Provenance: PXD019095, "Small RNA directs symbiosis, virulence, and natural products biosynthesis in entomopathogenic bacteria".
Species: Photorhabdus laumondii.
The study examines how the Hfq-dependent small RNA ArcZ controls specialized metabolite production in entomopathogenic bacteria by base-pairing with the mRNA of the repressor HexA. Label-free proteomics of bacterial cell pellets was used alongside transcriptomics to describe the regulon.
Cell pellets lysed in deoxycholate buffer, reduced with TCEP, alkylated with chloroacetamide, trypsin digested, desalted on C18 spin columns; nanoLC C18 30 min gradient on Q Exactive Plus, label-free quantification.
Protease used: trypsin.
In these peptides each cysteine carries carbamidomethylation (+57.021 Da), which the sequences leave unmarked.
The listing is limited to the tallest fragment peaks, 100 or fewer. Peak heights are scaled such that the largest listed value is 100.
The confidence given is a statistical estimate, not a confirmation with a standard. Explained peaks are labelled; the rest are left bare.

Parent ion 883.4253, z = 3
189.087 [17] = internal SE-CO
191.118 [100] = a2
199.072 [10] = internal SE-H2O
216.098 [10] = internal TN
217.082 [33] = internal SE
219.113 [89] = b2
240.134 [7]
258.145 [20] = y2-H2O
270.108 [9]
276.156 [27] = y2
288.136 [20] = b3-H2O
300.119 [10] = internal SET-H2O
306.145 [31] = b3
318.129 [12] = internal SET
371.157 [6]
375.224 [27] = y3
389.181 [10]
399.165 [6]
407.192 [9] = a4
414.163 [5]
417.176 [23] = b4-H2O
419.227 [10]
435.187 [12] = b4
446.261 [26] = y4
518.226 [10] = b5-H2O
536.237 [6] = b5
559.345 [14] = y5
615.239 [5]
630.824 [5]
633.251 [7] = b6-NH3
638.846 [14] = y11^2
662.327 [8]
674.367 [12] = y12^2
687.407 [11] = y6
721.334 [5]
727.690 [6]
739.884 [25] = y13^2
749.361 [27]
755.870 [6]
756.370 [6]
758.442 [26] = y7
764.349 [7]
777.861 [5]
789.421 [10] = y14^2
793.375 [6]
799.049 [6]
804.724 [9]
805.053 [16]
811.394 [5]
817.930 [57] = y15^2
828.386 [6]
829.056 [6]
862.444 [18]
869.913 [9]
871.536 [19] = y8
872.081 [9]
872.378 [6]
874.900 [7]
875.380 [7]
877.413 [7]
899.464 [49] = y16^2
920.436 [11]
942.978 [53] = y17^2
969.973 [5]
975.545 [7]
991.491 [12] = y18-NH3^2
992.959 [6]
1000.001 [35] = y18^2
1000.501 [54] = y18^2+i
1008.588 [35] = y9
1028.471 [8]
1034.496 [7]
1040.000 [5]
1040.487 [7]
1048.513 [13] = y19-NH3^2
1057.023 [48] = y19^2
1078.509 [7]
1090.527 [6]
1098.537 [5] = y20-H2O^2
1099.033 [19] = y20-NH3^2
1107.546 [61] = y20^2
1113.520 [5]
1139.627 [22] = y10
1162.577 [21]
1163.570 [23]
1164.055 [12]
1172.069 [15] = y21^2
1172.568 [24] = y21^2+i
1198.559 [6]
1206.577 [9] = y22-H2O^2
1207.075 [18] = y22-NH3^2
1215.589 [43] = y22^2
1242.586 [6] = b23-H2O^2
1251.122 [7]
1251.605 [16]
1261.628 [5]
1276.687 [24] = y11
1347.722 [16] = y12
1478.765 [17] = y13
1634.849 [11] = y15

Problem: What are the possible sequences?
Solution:
  FASETNNSYGVMAHMHLAQLAVEK - 0.99

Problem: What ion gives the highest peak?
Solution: The ion a2 accounts for m/z 191.118: the first 2 residues (FA), charge 1+, minus CO.

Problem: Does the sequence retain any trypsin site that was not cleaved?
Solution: No site was missed.